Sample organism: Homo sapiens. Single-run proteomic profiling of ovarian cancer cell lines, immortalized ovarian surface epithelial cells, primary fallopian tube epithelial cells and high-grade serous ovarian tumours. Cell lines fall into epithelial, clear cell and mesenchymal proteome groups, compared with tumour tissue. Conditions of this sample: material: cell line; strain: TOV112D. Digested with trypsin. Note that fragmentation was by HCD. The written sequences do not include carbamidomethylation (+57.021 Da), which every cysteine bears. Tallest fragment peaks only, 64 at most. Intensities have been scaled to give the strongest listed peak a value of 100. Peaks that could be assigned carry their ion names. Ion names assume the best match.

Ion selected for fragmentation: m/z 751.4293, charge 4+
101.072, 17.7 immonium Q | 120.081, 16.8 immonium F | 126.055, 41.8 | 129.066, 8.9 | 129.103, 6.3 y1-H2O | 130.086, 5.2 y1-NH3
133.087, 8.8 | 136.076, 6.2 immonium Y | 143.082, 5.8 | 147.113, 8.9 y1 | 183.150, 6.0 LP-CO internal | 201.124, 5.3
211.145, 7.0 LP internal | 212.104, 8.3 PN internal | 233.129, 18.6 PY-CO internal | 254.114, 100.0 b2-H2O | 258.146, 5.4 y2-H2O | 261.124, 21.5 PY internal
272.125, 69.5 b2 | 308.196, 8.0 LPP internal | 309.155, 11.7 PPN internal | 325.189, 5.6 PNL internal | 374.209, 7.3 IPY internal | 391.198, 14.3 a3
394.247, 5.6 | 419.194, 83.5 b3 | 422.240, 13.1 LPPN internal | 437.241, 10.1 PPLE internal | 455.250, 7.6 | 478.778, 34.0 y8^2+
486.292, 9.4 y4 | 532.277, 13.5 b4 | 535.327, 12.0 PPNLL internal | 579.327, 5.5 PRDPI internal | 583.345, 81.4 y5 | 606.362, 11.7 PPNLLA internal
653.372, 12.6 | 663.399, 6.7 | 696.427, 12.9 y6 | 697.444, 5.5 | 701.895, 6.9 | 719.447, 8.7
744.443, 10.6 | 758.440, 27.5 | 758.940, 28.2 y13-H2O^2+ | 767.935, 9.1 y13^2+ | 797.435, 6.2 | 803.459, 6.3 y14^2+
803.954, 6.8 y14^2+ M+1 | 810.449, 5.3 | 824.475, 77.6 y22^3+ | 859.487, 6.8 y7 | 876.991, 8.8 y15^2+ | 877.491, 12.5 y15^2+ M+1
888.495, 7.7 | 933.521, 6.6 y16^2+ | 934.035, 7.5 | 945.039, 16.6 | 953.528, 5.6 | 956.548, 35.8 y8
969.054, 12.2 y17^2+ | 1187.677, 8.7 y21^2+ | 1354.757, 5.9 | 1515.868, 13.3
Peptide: (+42.01)-TQFLPPNLLALFAPRDPIPYLPPLEK [high]
PTMs: acetylation on the N-terminus; Calculated monoisotopic mass: 3001.6681 Da; Measured neutral mass: 3001.688 Da; Order not fixed by the main ion series: T1-Q2, P6-L9, P14-I18, P23-E25